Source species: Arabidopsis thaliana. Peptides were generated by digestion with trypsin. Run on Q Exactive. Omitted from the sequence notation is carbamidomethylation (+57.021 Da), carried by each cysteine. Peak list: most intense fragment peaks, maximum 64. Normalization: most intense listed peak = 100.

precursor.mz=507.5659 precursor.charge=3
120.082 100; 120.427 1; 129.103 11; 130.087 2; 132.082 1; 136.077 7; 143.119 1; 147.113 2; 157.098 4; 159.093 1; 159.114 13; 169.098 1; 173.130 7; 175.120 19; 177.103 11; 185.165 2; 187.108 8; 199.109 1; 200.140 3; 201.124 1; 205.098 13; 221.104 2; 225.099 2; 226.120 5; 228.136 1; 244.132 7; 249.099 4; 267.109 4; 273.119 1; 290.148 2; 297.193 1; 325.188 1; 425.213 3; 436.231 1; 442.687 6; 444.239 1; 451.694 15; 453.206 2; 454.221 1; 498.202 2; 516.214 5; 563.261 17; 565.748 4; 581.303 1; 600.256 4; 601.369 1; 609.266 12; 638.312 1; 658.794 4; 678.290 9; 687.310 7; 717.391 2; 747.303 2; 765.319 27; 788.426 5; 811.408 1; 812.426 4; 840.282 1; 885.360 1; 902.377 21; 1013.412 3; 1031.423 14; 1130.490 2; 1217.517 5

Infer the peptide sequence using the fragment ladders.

A precursor at m/z 507.5659 with charge 3+ means a neutral mass of 1519.676 Da.

Reading the y ions from the C-terminus, with water plus a proton (19.018) as the start:
y1 175.120: +156.102 = R
y2 290.148: +115.028 = D
y4 563.261: +273.113 = possibly C(+57.02) + L/I, or S + W
y5 678.290: +115.029 = D
y6 765.319: +87.029 = S
y7 902.377: +137.058 = H
y8 1031.423: +129.046 = E
y9 1130.490: +99.067 = V
y10 1217.517: +87.027 = S
MH+ exceeds the last y ion by 303.17, corresponding to possibly F + R

These singly charged ions give only part of the sequence: {303.17}SVEHSD{273.113}DR.

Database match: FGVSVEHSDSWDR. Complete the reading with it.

303.17 Da is FGV, whose residues add up to 303.158.
273.113 Da is SW, whose residues add up to 273.111.
Calculated mass 1519.669 Da; observed 1519.676 Da.

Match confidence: high
Assignments:
- imm F, 120.082
- y6+, 765.319
- y7+, 902.377
- y1+, 175.120
- y4+, 563.261
- y7++, 451.694
- y8+, 1031.423
- internal-VS-CO, 159.114
- b2+, 205.098
- y10++, 609.266
- internal-GV-CO, 129.103
- a2+, 177.103
- y5+, 678.290
- internal-VS, 187.108
- y12++, 687.310
- internal-GVS, 244.132
- y7-H2O++, 442.687
- internal-GVS-H2O, 226.120
- y10+, 1217.517
- y8++, 516.214
- internal-EH, 267.109
- internal-EH-H2O, 249.099
- internal-GV, 157.098
- y10-H2O++, 600.256
- y11++, 658.794
- y9++, 565.748
- y8-H2O+, 1013.412
- y6-H2O+, 747.303
- internal-HS, 225.099
- y9+, 1130.490
- y2+, 290.148
- imm W, 159.093
- y7-NH3+, 885.360
- y2-NH3+, 273.119
- internal-VS-H2O, 169.098